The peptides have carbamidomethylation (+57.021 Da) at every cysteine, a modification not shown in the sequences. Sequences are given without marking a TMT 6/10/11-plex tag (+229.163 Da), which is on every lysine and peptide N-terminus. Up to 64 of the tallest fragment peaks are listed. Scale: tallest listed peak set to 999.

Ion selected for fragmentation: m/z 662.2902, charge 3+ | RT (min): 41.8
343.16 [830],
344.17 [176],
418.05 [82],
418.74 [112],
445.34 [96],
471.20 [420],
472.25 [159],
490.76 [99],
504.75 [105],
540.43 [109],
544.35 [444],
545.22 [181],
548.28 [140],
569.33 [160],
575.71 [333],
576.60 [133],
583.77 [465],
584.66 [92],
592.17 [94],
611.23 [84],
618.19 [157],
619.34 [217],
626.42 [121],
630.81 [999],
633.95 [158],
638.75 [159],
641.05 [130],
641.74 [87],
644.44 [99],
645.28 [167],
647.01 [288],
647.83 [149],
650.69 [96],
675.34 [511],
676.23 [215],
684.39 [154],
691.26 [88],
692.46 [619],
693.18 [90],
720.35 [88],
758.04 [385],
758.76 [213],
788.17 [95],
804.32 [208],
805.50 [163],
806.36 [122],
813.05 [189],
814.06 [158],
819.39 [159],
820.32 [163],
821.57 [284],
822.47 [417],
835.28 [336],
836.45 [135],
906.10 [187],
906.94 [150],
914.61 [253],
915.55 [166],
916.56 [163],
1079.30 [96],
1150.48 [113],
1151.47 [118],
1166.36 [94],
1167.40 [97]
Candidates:
* NTVMECDACGM(ox)QPAR, probability 0.95
PTMs: oxidation on M11; Elemental formula: C74[13C]4H130N23[15N]O28S4; Mass error: +0.7 ppm; Matched intensity: 35%; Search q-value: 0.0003
Fragment ions:
y_3: 343.16
y_7²⁺: 418.05
y_4: 471.20
y_4 M+1: 472.25
b_7²⁺: 540.43
b_3: 544.35
b_3 M+1: 545.22
b_8²⁺: 575.71
y_5: 618.19
b_4 or y_6: 675.34
b_10²⁺: 684.39
b_11²⁺: 758.04
b_5: 804.32
y_7: 835.28
y_7 M+1: 836.45
b_14²⁺: 906.10
b_8: 1150.48

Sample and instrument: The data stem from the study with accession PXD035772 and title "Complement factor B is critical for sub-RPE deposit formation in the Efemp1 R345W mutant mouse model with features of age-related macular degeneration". Sample from Mus musculus. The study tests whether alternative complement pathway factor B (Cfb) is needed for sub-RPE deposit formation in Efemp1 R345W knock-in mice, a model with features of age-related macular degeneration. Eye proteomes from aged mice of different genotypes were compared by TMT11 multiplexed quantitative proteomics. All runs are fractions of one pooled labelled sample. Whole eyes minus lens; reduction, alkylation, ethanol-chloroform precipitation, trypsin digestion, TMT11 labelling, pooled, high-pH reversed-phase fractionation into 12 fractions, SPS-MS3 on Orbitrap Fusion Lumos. The proteins had been digested by trypsin. Fragmentation: CID; instrument: Orbitrap Fusion Lumos. Fragments were measured at unit resolution, so match them within 0.5 m/z.